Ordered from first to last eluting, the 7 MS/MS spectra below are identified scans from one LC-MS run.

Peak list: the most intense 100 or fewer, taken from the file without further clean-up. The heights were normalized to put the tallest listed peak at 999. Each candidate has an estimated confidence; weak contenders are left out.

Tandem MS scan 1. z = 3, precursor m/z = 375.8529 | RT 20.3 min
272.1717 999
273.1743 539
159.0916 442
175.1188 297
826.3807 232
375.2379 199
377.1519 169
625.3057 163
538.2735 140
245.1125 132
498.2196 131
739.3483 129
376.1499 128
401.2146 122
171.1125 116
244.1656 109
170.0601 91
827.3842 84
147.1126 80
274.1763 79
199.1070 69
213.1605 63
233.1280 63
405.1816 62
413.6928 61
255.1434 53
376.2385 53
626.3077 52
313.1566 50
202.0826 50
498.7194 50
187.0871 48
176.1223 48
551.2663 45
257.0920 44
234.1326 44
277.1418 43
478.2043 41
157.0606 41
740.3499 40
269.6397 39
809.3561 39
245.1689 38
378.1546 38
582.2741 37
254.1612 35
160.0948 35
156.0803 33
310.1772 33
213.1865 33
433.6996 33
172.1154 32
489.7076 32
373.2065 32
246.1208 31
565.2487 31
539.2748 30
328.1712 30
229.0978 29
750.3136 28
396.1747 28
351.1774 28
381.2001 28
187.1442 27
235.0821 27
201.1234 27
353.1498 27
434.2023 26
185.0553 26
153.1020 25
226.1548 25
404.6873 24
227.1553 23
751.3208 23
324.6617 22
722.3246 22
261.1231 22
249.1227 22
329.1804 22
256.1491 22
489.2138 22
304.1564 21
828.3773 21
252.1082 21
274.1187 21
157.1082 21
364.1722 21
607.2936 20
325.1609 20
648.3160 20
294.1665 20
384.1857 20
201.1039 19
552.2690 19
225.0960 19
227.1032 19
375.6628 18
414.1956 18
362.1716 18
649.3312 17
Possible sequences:
1. LWSNSHRPE [99%]
PTMs: none
Bond coverage: 6 of 8
Neutral mass: 1124.537 Da
Residues the ladder does not order: L1-W2, P8-E9
Matched peaks:
245.1125	y2
401.2146	y3
538.2735	y4
269.6397	y4^2+
625.3057	y5
313.1566	y5^2+
739.3483	y6
826.3807	y7
413.6928	y7^2+
227.1032	y2-H2O
384.1857	y3-NH3
607.2936	y5-H2O
722.3246	y6-NH3
809.3561	y7-NH3
404.6873	y7-H2O^2+
405.1816	y7-NH3^2+
498.2196	y8-NH3^2+
202.0826	int SN
225.0960	int SH
254.1612	int RP
274.1187	int WS
294.1665	int HR
381.2001	int SHR
159.0916	W immonium
160.0948	W immonium M+1
414.1956	y7^2+ M+1
498.7194	y8-NH3^2+ M+1
539.2748	y4 M+1
626.3077	y5 M+1
740.3499	y6 M+1
827.3842	y7 M+1

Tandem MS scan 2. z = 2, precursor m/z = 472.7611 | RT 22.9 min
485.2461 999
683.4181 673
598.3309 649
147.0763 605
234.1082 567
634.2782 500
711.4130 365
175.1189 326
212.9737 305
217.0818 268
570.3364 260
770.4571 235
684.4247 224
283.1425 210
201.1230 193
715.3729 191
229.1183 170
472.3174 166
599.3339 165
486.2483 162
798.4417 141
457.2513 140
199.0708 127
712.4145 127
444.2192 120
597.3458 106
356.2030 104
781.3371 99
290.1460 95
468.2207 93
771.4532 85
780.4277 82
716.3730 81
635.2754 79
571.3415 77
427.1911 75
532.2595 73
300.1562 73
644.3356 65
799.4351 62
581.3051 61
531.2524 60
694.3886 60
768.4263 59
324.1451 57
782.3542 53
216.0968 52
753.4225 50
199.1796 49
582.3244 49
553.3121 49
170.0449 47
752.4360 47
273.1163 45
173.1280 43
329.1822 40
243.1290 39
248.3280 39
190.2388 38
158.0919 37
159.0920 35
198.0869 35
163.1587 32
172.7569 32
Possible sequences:
1. RAQEILSQ [99%]
PTMs: none
Bond coverage: 5 of 7
Neutral mass: 943.508 Da
Residues the ladder does not order: R1-Q3
Matched peaks:
147.0763	y1
234.1082	y2
356.2030	b3
485.2461	b4
243.1290	b4^2+
598.3309	b5
711.4130	b6
798.4417	b7
216.0968	y2-H2O
217.0818	y2-NH3
329.1822	y3-H2O
468.2207	b4-NH3
581.3051	b5-NH3
694.3886	b6-NH3
780.4277	b7-H2O
457.2513	a4
570.3364	a5
683.4181	a6
173.1280	int LS-CO
201.1230	int LS
486.2483	b4 M+1
571.3415	a5 M+1
599.3339	b5 M+1
684.4247	a6 M+1
712.4145	b6 M+1

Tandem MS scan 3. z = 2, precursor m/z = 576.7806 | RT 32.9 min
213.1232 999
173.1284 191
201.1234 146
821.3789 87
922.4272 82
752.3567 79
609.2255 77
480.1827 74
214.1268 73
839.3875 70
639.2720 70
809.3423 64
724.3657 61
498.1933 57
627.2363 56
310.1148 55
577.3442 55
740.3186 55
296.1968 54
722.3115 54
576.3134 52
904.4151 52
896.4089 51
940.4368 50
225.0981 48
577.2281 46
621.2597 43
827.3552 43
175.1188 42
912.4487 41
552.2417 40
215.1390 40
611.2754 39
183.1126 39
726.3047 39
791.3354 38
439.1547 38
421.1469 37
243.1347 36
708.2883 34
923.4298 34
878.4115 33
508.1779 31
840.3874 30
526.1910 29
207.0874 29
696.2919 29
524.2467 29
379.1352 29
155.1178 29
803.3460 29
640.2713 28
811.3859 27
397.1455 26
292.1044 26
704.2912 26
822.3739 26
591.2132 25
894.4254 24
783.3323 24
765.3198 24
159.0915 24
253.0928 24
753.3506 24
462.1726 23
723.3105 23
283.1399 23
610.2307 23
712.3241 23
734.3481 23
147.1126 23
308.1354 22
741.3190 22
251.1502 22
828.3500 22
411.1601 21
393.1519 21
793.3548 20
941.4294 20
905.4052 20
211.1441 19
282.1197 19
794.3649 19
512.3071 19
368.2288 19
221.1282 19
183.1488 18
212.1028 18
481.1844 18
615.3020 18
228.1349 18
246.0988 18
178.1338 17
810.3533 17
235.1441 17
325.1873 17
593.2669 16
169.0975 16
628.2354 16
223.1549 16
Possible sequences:
1. LSLEGDHSTPP [99%]
PTMs: none
Bond coverage: 5 of 10
Neutral mass: 1151.547 Da
Residues the ladder does not order: L1-S2, L3-D6
Matched peaks:
213.1232	y2
201.1234	b2
615.3020	b6
752.3567	b7
839.3875	b8
940.4368	b9
183.1126	b2-H2O
296.1968	b3-H2O
734.3481	b7-H2O
821.3789	b8-H2O
922.4272	b9-H2O
173.1284	a2
724.3657	a7
207.0874	int HS-H2O
215.1390	int LE-CO
225.0981	int HS
243.1347	int LE
253.0928	int DH
310.1148	int GDH
397.1455	int GDHS
439.1547	int EGDH
214.1268	y2 M+1
840.3874	b8 M+1
923.4298	b9-H2O M+1

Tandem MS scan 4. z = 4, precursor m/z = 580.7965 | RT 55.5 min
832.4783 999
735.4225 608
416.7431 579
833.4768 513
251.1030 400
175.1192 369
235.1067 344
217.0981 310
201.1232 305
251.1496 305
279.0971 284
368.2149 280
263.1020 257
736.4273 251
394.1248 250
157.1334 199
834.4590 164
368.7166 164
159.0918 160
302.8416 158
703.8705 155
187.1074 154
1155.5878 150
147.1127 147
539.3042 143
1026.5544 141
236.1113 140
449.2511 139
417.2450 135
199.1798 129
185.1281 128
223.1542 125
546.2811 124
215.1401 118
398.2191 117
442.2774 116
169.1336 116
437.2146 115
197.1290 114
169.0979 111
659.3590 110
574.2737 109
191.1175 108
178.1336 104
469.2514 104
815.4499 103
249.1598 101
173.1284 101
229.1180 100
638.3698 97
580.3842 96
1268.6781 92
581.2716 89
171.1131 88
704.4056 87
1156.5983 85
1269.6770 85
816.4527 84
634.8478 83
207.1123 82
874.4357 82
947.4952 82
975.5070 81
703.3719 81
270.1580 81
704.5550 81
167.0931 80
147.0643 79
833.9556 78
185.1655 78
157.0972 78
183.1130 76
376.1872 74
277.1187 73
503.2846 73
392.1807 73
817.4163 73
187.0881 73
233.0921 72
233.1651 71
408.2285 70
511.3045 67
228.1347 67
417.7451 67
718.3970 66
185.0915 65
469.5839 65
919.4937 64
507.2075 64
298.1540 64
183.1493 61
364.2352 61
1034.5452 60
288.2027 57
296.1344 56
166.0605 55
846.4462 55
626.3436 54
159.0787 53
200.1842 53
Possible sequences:
1. FDYDLFLHLEGHPPVNHLR as its M+1 isotope [99%]
PTMs: none
Bond coverage: 12 of 18
Neutral mass: 2319.157 Da (M+1 peak)
Residues the ladder does not order: F1-D2, D4-L7, G11-H12, N16-H17
Matched peaks:
175.1192	y1
288.2027	y2
539.3042	y4
270.1580	y4^2+
638.3698	y5
735.4225	y6
368.2149	y6^2+
832.4783	y7
416.7431	y7^2+
1026.5544	y9
1155.5878	y10
1268.6781	y11
634.8478	y11^2+
703.3719	y12^2+
469.2514	y12^3+
947.4952	y16^2+
263.1020	b2
408.2285	y3-NH3
718.3970	y6-NH3
815.4499	y7-NH3
235.1067	a2
364.2352	int LHL
376.1872	int DLF
392.1807	int YDL
394.1248	int DYD
398.2191	int FLH
437.2146	int HLEG
507.2075	int DYDL
511.3045	int LFLH
236.1113	a2 M+1
368.7166	y6^2+ M+1
417.2450	y7^2+ M+1
417.7451	y7^2+ M+2
469.5839	y12^3+ M+1
703.8705	y12^2+ M+1
736.4273	y6 M+1
816.4527	y7-NH3 M+1
833.4768	y7 M+1
1156.5983	y10 M+1
1269.6770	y11 M+1

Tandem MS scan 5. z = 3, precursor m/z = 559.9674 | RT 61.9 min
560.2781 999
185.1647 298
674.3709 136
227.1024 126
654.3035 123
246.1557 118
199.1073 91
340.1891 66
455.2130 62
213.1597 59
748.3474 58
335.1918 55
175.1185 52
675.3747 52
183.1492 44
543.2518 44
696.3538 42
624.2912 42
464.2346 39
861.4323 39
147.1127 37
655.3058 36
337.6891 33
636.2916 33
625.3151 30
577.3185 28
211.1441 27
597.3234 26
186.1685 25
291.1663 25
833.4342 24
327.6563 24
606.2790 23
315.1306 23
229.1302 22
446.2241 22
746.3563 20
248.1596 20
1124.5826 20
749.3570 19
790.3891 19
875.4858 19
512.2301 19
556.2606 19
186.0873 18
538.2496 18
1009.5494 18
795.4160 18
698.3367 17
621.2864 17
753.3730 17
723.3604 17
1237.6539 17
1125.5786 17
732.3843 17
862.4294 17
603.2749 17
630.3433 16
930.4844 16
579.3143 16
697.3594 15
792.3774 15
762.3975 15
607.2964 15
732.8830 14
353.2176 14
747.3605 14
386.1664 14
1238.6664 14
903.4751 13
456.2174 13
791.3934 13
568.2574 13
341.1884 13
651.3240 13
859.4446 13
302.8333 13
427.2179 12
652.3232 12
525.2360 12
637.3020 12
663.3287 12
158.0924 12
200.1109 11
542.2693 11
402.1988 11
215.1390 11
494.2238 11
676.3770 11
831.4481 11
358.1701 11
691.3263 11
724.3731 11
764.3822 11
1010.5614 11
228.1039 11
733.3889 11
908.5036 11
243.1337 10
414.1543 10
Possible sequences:
1. LVPELDTIVPLESTK plus an aluminium ion in place of three protons (+23.958 Da), site not determined [90%]
Neutral mass: 1676.880 Da
Matched peaks:
147.1127	y1
248.1596	y2
335.1918	y3
464.2346	y4
577.3185	y5
674.3709	y6
337.6891	y6^2+
213.1597	b2
691.3263	b6
792.3774	b7
446.2241	y4-H2O
185.1647	a2
663.3287	a6
340.1891	int PEL
427.2179	int PLES
186.1685	a2 M+1
675.3747	y6 M+1
676.3770	y6 M+2

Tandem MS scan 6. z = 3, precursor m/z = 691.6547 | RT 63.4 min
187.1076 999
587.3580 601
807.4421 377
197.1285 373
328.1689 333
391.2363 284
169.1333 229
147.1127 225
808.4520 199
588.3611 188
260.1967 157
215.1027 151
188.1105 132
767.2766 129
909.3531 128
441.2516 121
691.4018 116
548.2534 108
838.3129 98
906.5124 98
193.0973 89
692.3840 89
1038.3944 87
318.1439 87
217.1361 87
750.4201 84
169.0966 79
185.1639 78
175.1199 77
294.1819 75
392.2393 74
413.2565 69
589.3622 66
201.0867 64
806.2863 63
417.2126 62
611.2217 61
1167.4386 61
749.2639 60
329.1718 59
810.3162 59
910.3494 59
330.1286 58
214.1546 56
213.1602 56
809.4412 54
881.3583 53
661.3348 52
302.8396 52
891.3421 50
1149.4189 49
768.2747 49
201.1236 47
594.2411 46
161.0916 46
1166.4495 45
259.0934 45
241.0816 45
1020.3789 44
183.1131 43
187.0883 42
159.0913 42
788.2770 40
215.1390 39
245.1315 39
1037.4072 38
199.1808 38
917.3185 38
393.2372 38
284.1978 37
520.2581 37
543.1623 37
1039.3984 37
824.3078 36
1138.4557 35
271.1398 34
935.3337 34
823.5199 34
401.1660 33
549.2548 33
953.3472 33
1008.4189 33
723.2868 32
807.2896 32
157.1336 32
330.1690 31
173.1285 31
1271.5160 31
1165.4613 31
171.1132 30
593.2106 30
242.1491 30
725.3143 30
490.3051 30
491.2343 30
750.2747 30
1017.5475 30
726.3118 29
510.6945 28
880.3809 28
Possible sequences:
1. DVDDGLQAAEEVGYPVMIK and an aluminium ion in place of three protons (+23.958 Da), position not fixed by the fragments [90%]
Neutral mass: 2071.942 Da
Matched peaks:
147.1127	y1
260.1967	y2
391.2363	y3
490.3051	y4
587.3580	y5
294.1819	y5^2+
750.4201	y6
807.4421	y7
906.5124	y8
215.1027	b2
330.1286	b3
767.2766	b7
838.3129	b8
909.3531	b9
1038.3944	b10
1167.4386	b11
1017.5475	y9-H2O
749.2639	b7-H2O
891.3421	b9-H2O
1020.3789	b10-H2O
1149.4189	b11-H2O
187.1076	a2
810.3162	a8
881.3583	a9
169.1333	int PV-CO
171.1132	int GL
197.1285	int PV
201.0867	int AE
214.1546	int LQ-CO
217.1361	int MI-CO
241.0816	int EE-H2O
242.1491	int LQ
245.1315	int MI
259.0934	int EE
271.1398	int QAA
318.1439	int GYP
328.1689	int PVM
401.1660	int AAEE
417.2126	int VGYP
441.2516	int PVMI
491.2343	int YPVM
188.1105	a2 M+1
329.1718	int PVM M+1
392.2393	y3 M+1
588.3611	y5 M+1
589.3622	y5 M+2
768.2747	b7 M+1
808.4520	y7 M+1
910.3494	b9 M+1
1039.3984	b10 M+1

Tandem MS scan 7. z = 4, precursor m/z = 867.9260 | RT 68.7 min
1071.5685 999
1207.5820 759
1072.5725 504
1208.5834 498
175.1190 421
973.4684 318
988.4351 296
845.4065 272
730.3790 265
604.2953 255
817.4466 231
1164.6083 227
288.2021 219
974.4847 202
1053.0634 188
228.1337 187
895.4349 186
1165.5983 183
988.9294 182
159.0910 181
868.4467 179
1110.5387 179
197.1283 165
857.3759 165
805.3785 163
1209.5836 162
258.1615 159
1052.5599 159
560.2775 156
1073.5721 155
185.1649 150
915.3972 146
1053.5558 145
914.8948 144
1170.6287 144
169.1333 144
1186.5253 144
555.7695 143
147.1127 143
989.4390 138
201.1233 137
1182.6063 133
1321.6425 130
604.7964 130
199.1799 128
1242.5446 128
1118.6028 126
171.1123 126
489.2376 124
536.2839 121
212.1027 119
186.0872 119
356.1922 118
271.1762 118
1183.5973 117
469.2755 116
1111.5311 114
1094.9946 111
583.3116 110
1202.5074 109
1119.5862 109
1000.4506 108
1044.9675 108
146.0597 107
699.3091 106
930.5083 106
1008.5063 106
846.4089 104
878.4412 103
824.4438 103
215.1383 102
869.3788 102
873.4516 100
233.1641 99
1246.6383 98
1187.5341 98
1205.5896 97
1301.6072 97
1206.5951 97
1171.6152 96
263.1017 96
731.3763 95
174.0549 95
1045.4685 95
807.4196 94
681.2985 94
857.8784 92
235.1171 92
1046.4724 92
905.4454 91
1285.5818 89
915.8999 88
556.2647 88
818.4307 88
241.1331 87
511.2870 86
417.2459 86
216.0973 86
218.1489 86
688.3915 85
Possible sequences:
1. AGGLGLNLQAADTVVIFDSDW[+3.9949]NPHQDLQAQDR [85%]
PTMs: oxidation to kynurenine on W21
Bond coverage: 17 of 31
Neutral mass: 3467.675 Da
Residues the ladder does not order: A1-G3, L4-G5, L8-T13, S19-W21, L27-Q28, A29-D31
Matched peaks:
175.1190	y1
489.2376	y4
730.3790	y6
845.4065	y7
973.4684	y8
1110.5387	y9
555.7695	y9^2+
1207.5820	y10
604.2953	y10^2+
1321.6425	y11
857.3759	y14^2+
914.8948	y15^2+
988.4351	y16^2+
1044.9675	y17^2+
186.0872	b3
356.1922	b5
469.2755	b6
583.3116	b7
1182.6063	b13
807.4196	b9-NH3
1164.6083	b13-H2O
228.1337	int GGL
159.0910	W immonium
604.7964	y10^2+ M+1
731.3763	y6 M+1
846.4089	y7 M+1
857.8784	y14^2+ M+1
915.3972	y15^2+ M+1
915.8999	y15^2+ M+2
988.9294	y16^2+ M+1
989.4390	y16^2+ M+2
1045.4685	y17^2+ M+1
1208.5834	y10 M+1
1209.5836	y10 M+2

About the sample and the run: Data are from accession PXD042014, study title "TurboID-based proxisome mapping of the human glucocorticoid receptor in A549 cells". The biological source of the sample is Homo sapiens. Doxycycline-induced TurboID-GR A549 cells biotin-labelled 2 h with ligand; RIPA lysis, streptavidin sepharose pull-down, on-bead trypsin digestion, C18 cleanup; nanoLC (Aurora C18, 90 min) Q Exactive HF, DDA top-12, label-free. The sample: strain: A549; material: cells; extract: streptavidin pull-down of biotinylated proteins. The protease used was trypsin. Instrument and fragmentation method: Q Exactive HF, HCD.